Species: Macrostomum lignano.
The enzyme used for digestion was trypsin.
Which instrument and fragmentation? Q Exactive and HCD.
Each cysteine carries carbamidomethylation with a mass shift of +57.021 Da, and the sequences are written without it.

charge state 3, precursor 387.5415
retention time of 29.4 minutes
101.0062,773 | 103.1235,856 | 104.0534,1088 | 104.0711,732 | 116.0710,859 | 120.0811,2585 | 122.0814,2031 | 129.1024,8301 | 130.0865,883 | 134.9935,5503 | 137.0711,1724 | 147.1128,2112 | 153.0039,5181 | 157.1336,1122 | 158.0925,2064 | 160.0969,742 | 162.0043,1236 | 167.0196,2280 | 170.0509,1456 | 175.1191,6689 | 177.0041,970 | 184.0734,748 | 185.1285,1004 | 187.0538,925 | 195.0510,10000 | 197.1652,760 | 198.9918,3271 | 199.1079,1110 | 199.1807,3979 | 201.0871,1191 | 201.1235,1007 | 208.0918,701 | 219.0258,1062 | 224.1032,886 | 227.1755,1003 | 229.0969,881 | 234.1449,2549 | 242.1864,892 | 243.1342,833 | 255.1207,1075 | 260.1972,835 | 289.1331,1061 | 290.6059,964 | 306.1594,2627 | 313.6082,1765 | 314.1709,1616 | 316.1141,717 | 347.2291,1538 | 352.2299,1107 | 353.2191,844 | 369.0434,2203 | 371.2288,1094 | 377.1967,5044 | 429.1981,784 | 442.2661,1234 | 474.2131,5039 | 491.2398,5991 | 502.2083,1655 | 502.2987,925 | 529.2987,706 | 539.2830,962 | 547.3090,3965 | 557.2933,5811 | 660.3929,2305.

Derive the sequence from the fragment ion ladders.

Neutral mass 1159.603 Da (precursor m/z 387.5415, 3+).

y series read C-terminus first; origin at water plus a proton (19.018):
y1 175.1191: +156.1013 = R
y2 306.1594: +131.0403 = M
y3 377.1967: +71.0373 = A
y4 491.2398: +114.0431 = N
What is left from the last y ion to MH+: 669.37 = a gap that this step does not resolve

b series read N-terminus first; origin at a proton (1.007):
b2 242.1864: +241.1791 = tentatively K + L/I, order unknown
b3 371.2288: +129.0424 = E
b4 442.2661: +71.0373 = A
b5 557.2933: +115.0272 = D

b 557.2933 plus y 491.2398 differs from the neutral mass plus two protons by 113.08 = L/I

From these steps alone: [gap 241.1791]EADLNAMR. L = Leu or Ile.

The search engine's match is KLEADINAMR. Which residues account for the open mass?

The gap of 241.1791 is KL, calculated 241.179.
The whole peptide comes to 1159.602 Da, against 1159.603 measured.

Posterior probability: 0.99
Peaks accounted for: 104.0534 imm M | 158.0925 y1-NH3 | 175.1191 y1 | 242.1864 b2 | 289.1331 y2-NH3 | 306.1594 y2 | 314.1709 int LEA | 316.1141 int EAD | 353.2191 b3-H2O | 371.2288 b3 | 377.1967 y3 | 429.1981 int LEAD | 442.2661 b4 | 474.2131 y4-NH3 | 491.2398 y4 | 529.2987 a5 | 539.2830 b5-H2O | 557.2933 b5